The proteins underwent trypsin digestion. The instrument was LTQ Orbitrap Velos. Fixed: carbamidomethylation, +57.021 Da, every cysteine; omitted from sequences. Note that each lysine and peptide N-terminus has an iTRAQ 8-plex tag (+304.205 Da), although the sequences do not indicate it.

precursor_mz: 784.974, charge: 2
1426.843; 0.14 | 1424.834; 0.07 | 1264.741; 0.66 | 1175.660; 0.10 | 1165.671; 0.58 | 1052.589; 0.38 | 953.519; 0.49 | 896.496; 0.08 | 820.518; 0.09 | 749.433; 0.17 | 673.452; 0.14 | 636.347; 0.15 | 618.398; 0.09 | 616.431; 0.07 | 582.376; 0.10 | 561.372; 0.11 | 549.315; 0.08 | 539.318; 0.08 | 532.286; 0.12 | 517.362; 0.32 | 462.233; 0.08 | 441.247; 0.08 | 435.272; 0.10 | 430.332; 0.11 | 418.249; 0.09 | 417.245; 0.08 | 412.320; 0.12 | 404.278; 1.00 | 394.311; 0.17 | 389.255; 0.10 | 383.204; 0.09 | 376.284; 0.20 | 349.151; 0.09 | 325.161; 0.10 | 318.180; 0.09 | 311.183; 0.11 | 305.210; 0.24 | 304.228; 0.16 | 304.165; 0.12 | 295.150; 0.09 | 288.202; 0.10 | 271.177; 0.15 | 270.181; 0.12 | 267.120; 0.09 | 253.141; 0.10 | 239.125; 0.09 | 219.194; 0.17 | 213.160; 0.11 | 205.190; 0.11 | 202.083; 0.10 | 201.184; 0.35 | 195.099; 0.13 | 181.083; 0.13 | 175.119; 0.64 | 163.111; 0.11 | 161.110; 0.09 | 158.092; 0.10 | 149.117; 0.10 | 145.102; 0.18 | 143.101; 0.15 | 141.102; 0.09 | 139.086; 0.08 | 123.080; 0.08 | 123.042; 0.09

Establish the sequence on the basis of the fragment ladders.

The precursor is at m/z 784.974, its charge is 2+, and its neutral mass is 1567.933 Da.

y-ion series, C-terminus onward, starting at 19.018 (water plus a proton):
y1 175.119: +156.101 = R
y2 288.202: +113.083 = L/I
y3 435.272: +147.070 = F
y4 549.315: +114.043 = N
y5 636.347: +87.032 = S
y6 749.433: +113.086 = L/I
y7 896.496: +147.063 = F
y8 953.519: +57.023 = G
y9 1052.589: +99.070 = V
y10 1165.671: +113.082 = L/I
Going from the last y ion to the whole peptide (MH+): 403.27 = V with the terminal +304.21

b ladder, read from the N-terminal end, beginning with a proton (1.007):
b1 404.278: +403.271 = V with the terminal +304.21
b2 517.362: +113.084 = L/I
b3 616.431: +99.069 = V
b4 673.452: +57.021 = G
b5 820.518: +147.066 = F

So the match is VLVGFLSNFLR, and its mass works out to 1567.939 Da. These steps cannot tell L from I.

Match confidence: 0.99
Fragment annotation: 175.119 = y1 | 288.202 = y2 | 435.272 = y3 | 549.315 = y4 | 636.347 = y5 | 749.433 = y6 | 896.496 = y7 | 953.519 = y8 | 1052.589 = y9 | 1165.671 = y10 | 404.278 = b1 | 517.362 = b2 | 616.431 = b3 | 673.452 = b4 | 820.518 = b5 | 158.092 = y1-NH3 | 271.177 = y2-NH3 | 418.249 = y3-NH3 | 532.286 = y4-NH3 | 1264.741 = b9-NH3 | 376.284 = a1 | 202.083 = internal SN | 213.160 = internal LV | 270.181 = internal LVG | 304.165 = internal VGF | 318.180 = internal GFL | 349.151 = internal SNF | 462.233 = internal FLSN | 305.210 = intact tag